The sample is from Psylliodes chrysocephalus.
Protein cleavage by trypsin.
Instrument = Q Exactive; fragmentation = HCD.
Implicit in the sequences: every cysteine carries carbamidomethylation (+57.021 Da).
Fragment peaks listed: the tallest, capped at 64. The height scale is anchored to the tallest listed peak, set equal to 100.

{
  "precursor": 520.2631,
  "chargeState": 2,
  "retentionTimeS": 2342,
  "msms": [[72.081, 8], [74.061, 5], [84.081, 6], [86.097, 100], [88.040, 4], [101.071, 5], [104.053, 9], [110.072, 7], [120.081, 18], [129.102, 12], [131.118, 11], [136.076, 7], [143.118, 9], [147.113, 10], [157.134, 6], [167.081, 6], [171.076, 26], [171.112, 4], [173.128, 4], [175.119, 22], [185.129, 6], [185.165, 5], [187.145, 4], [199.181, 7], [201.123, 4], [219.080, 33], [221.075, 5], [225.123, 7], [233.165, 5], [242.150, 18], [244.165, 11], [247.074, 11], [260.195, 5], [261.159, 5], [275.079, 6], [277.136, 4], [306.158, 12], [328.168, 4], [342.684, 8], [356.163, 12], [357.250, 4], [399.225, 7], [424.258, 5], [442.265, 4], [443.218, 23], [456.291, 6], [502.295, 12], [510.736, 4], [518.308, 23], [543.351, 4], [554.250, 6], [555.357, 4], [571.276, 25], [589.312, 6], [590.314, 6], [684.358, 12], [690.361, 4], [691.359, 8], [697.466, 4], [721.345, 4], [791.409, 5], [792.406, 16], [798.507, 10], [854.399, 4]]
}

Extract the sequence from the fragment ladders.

The neutral mass calculated from the precursor m/z 520.2631 and charge 2+ is 1038.512 Da.

Stepping through the y ions from the C-terminus, beginning from water plus a proton (19.018):
y1 175.119: +156.101 = R
y2 306.158: +131.039 = M
y3 443.218: +137.060 = H
y4 571.276: +128.058 = Q
y5 684.358: +113.082 = L/I
Subtract the last y ion from the whole peptide (MH+): 355.16 = an open gap

Reading, N- to C-terminus: <355.16>LQHMR (unresolved stretches are given as masses). Leu and Ile weigh the same, so both are written L.

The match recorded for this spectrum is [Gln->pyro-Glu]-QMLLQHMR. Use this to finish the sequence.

The gap of 355.16 is [Gln->pyro-Glu]-QML, calculated 355.157.
Its calculated mass is 1038.510 Da, and the precursor gives 1038.512.

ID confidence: confident
Identified fragments: 175.12 [y1] | 306.16 [y2] | 443.22 [y3] | 571.28 [y4] | 684.36 [y5] | 342.68 [y5^2+] | 399.23 [y6^2+] | 356.16 [b3] | 554.25 [y4-17] | 328.17 [a3] | 86.10 [imm. L/I] | 101.07 [imm. Q] | 104.05 [imm. M] | 110.07 [imm. H]